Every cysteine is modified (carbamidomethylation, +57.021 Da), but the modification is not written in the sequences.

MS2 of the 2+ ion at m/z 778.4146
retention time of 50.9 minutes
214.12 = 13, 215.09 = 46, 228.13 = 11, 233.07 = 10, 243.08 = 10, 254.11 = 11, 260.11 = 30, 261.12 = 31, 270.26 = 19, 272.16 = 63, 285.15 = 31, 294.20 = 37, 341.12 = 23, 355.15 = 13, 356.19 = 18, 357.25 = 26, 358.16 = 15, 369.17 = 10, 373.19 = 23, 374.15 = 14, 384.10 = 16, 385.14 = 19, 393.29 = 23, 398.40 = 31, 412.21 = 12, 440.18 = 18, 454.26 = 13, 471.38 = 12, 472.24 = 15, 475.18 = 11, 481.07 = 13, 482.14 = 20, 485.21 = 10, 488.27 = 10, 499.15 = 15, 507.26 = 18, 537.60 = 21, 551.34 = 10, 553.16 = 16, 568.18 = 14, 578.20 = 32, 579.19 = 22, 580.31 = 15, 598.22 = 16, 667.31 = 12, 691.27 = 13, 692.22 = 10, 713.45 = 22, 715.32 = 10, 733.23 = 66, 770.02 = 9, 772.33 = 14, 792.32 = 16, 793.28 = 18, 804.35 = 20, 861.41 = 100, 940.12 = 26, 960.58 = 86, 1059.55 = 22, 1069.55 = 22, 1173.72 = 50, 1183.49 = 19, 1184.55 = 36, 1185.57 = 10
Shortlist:
1) MKLDEFTIGQVFK [high, 99%]
Mods: none
Monoisotopic mass: 1554.8116 Da
Bond coverage: 8 of 12
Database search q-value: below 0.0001
Interpreted peaks:
  294.20 y2
  578.20 y5
  260.11 b2
  373.19 b3
  393.29 y3
  1183.49 y10
  356.19 b3-NH3
  792.32 y7
  355.15 b3-H2O
  691.27 y6
  488.27 b4
  243.08 b2-NH3

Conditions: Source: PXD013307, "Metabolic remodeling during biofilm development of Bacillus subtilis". Organism of origin: Bacillus subtilis subsp. subtilis NCIB 3610 = ATCC 6051 = DSM 10. Conditions of this sample: strain: NCIB 3610; material: pellicle biofilm cells; time: 32 h. Proteins were cut into peptides with trypsin. Fragmentation was done with HCD. Low-resolution MS/MS; allow 0.5 m/z on fragment masses.